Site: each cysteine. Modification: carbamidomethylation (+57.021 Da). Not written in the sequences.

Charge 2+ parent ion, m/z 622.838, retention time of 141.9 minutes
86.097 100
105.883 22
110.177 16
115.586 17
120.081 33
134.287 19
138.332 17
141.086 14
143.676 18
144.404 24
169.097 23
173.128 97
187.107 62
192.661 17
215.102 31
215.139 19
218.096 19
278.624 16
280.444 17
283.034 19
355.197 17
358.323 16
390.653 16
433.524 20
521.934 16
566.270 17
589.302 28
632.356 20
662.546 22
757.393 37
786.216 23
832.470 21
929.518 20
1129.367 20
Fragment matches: 632.356 -> y4; 832.470 -> y6; 929.518 -> y7; 215.102 -> b2; 187.107 -> a2; 86.097 -> immonium L/I
Peptide call: DVTPSLWWLK 0.90
Calculated monoisotopic mass: 1243.6601 Da; Intensity explained: 29%; Cleavages seen: 4 of 9; Protein: Si:ch211-117n7.7 (LOC115597206, A0A671XLF6); Order not fixed by the main ion series: D1-V2, S5-L6, W7-K10

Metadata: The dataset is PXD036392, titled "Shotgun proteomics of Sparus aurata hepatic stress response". Sample origin: Sparus aurata. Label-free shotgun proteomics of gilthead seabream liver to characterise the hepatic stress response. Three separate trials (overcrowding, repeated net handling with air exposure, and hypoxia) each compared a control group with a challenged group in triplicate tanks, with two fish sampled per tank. Sample details: material: liver; trial: net handling; time: 45 days. The protease used was trypsin. Mass spectrometer: Q Exactive.